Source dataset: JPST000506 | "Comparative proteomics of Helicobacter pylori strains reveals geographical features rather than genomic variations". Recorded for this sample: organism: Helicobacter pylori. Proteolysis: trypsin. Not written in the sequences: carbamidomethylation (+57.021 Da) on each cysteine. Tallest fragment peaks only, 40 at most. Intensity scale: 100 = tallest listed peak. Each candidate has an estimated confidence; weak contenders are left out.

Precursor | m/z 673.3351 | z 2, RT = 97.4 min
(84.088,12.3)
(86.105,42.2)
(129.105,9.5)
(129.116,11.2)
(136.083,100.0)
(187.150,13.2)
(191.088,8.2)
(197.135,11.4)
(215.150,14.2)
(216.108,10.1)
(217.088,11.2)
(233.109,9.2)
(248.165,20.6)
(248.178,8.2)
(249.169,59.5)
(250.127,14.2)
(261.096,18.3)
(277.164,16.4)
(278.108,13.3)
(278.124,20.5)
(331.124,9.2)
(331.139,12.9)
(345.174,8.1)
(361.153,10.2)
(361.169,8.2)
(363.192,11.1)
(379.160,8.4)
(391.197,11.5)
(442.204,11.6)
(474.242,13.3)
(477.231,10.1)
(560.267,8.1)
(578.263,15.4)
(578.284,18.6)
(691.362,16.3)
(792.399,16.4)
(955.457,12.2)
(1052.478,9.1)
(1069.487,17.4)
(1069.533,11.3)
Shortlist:
* LYNYTLTNDTK (99%)
Error: -0.4 ppm
Bonds covered: 8 of 10
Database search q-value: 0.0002
Organism: Helicobacter pylori
Precursor neutral mass: 1344.656 Da
Order not shown by the fragments: L1-Y2, T10-K11
Peaks accounted for:
ion	m/z
y2	248.165
y3	363.192
y4	477.231
y5	578.284
y6	691.362
y7	792.399
y8	955.457
y9	1069.533
b3	391.197
y3-H2O	345.174
y5-H2O	560.267
y9-NH3	1052.478
internal-TND	331.124
internal-NYT-H2O	361.153
internal-NYT	379.160